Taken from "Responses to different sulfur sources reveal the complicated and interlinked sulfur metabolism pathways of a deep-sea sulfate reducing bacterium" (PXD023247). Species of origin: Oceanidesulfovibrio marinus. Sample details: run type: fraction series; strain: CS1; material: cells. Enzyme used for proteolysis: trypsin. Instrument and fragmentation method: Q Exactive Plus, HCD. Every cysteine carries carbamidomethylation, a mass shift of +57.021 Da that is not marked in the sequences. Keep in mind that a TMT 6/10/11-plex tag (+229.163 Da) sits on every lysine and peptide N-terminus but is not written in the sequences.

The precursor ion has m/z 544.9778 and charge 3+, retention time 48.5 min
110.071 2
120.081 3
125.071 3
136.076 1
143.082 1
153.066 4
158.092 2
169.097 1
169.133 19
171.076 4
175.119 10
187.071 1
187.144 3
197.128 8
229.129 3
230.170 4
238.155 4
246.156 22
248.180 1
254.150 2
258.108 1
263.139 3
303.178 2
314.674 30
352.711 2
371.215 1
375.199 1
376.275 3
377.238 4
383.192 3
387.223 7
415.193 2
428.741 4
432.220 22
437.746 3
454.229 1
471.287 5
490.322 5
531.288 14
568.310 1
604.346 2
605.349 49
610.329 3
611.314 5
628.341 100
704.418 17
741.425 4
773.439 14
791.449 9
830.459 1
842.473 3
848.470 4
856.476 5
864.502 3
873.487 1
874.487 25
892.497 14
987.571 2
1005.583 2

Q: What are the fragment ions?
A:
175.119 y1 +R
246.156 y2 +A
375.199 y3 +E
432.220 y4 +G
531.288 y5 +V
628.341 y6 +P
314.674 y6++
741.425 y7 +L
371.215 y7++
842.473 y8 +T
377.238 b1 +F
490.322 b2 +L
605.349 b3 +D
704.418 b4 +V
791.449 b5 +S
892.497 b6 +T
1005.583 b7 +L
158.092 y1-NH3
229.129 y2-NH3
415.193 y4-NH3
610.329 y6-H2O
611.314 y6-NH3
773.439 b5-H2O
874.487 b6-H2O
987.571 b7-H2O
864.502 a6
169.133 int(PV-CO)
187.071 int(GE)
197.128 int(PV)
254.150 int(PVG)
258.108 int(GEA)
383.192 int(PVGE)
454.229 int(PVGEA)
120.081 Imm-F
230.170 tag ion

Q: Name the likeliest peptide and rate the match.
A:
1. FLDVSTLPVGEAR | 99%